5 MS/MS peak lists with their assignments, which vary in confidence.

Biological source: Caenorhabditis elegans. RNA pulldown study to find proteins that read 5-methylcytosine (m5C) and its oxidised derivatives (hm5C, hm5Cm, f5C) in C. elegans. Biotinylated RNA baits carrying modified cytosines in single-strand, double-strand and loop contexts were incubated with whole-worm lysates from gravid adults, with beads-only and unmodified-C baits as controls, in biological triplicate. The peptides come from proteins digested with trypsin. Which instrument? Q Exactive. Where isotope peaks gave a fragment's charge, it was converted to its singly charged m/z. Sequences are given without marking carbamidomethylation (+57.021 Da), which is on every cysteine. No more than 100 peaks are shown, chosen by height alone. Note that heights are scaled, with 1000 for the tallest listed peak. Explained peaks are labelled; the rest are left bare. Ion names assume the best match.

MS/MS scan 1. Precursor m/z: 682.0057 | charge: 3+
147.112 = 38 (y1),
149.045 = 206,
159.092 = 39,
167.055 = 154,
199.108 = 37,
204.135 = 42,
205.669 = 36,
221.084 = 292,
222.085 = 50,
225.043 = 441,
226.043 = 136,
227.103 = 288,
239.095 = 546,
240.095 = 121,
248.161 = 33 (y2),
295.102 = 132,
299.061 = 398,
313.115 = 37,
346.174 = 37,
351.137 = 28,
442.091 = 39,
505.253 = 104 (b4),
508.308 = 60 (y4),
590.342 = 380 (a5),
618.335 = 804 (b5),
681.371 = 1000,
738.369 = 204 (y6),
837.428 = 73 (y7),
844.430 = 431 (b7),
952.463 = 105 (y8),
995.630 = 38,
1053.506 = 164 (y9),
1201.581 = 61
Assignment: RQYGIPEFTDVDDFLTK
Confidence in the match: 99%
Modified residues: none
Molecular formula: C93H138N22O30
Measured neutral mass: 2042.995 Da
Order taken from the database: R1-G4, P6-E7, F14-L15

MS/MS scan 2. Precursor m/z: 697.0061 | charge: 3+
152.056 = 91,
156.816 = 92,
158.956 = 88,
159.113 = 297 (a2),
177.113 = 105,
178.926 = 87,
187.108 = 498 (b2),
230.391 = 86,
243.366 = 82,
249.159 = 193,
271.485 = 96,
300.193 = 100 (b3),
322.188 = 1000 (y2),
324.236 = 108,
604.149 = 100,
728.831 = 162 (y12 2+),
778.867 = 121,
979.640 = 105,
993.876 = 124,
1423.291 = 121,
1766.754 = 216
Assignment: SVIYAVDDSFGLHTFDFR
Confidence in the match: 60%
Measured neutral mass: 2087.996 Da

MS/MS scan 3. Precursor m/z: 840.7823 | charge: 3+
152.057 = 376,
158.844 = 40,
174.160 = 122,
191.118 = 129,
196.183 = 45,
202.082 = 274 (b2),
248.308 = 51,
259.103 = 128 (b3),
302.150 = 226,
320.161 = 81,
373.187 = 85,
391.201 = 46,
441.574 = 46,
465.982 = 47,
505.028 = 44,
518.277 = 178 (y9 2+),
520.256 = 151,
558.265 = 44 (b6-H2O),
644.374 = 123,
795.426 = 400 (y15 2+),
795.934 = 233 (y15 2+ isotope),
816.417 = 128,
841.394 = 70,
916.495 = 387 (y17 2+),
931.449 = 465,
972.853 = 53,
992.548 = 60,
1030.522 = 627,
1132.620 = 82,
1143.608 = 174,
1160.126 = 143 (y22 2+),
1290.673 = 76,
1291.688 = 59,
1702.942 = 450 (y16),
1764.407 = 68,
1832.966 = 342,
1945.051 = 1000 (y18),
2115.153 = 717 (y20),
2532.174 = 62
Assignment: NSGFGLIEIGSVTPIPQPGNNRPR
Confidence in the match: 90%
Modified residues: none
Molecular formula: C110H178N34O34
Measured neutral mass: 2519.325 Da
Order taken from the database: N1-S2, G5-L6, G10-I15, P16-R24

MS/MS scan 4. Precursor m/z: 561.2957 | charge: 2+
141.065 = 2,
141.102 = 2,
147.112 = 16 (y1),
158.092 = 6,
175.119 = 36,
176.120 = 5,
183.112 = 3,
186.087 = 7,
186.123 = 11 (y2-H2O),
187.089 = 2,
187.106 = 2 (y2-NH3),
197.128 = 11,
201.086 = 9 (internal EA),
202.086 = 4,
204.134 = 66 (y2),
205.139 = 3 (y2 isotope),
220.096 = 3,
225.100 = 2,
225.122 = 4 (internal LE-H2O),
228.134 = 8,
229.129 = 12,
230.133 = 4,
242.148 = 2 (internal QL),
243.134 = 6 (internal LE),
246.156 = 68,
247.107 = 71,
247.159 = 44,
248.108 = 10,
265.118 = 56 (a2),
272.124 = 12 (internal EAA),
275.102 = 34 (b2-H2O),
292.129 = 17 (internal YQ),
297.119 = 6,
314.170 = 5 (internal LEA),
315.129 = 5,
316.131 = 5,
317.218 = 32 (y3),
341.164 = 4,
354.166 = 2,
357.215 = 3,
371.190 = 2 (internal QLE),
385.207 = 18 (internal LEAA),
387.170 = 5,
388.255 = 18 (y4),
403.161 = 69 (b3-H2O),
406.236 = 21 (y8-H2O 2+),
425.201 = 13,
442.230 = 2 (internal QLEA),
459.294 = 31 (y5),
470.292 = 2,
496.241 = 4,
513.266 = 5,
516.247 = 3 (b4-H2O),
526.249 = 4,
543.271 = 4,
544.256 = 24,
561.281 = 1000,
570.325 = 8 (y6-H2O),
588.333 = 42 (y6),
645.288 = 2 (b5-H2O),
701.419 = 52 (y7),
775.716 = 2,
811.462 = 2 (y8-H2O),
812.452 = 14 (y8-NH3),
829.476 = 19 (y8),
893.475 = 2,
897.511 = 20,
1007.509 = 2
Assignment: EYQLEAAIGK
Confidence in the match: 99%
Modified residues: none
Molecular formula: C50H80N12O17
Measured neutral mass: 1120.577 Da
Order taken from the database: E1-Y2

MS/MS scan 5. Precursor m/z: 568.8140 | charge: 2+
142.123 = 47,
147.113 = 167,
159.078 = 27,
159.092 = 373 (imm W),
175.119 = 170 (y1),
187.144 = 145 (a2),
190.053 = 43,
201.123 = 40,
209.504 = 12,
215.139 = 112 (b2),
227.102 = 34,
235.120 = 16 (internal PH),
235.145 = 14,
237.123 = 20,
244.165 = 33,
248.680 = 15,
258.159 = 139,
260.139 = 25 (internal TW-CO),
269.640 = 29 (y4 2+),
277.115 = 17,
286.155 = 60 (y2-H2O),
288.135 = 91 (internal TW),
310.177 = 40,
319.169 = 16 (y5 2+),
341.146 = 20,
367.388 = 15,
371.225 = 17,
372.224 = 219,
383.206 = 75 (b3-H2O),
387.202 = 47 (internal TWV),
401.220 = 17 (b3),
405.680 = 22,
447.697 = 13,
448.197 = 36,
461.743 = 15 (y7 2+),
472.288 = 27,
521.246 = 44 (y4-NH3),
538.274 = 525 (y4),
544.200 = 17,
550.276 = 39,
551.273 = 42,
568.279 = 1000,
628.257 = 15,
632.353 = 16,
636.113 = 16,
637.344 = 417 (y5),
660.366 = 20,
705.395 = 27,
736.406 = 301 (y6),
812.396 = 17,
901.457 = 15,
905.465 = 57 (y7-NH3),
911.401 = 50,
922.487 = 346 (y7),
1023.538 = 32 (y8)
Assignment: ITWVVPHER
Confidence in the match: 99%
Modified residues: none
Molecular formula: C53H81N15O13
Measured neutral mass: 1135.613 Da
Order taken from the database: P6-E8